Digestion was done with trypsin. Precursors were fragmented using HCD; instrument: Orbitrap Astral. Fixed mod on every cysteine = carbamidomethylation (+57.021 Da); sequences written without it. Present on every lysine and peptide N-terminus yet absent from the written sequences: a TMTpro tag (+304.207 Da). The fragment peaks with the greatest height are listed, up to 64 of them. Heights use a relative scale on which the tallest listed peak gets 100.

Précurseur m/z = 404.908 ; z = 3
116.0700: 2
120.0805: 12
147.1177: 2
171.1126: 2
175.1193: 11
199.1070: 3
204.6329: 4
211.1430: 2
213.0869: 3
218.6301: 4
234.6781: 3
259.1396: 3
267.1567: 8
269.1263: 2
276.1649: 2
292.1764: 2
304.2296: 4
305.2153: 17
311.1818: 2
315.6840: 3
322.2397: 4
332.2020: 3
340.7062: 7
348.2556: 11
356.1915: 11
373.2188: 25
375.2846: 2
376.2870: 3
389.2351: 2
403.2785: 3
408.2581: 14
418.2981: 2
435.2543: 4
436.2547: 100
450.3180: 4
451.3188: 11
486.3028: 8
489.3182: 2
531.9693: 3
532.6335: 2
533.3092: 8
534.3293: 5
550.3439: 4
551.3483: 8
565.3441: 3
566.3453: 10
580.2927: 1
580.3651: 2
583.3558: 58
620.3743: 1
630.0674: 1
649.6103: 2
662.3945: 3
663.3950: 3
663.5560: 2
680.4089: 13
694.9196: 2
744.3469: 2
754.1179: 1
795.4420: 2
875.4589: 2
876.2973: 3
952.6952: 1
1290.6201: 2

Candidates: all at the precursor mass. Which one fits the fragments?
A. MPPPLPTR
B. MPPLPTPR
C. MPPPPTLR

Answer: A

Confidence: 0.99
Peak identities: 175.1193 (y1), 276.1649 (y2), 373.2188 (y3), 486.3028 (y4), 583.3558 (y5), 292.1764 (y5^2), 680.4089 (y6), 340.7062 (y6^2), 389.2351 (y7^2), 436.2547 (b1), 533.3092 (b2), 259.1396 (y2-NH3), 356.1915 (y3-NH3), 565.3441 (y5-H2O), 662.3945 (y6-H2O), 408.2581 (a1), 171.1126 (internal PT-CO), 199.1070 (internal PT), 211.1430 (internal PL), 305.2153 (tag ion)